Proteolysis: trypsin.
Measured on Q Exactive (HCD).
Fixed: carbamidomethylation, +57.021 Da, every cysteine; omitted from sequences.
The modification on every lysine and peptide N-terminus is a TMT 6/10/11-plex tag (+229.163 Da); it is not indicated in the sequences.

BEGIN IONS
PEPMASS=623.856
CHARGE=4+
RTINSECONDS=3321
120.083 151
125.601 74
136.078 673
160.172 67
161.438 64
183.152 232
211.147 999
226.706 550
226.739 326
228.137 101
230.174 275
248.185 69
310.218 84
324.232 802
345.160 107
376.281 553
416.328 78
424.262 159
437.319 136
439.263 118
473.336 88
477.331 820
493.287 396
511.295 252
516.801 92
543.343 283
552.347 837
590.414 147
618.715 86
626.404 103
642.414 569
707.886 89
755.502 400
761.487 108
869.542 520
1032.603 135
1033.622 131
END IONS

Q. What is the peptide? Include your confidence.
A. ALEVLNYLGALDDDGNLTK (0.99)

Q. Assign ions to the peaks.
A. 136.078 -> Imm-Y, 230.174 -> intact tag, 376.281 -> y1, 477.331 -> y2, 543.343 -> b3, 590.414 -> y3, 642.414 -> b4, 755.502 -> b5, 761.487 -> y5, 869.542 -> b6, 1032.603 -> b7, 1033.622 -> b7 iso1

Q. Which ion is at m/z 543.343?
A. The peak at m/z 543.343 is b3: the first 3 residues (ALE), charge 1+.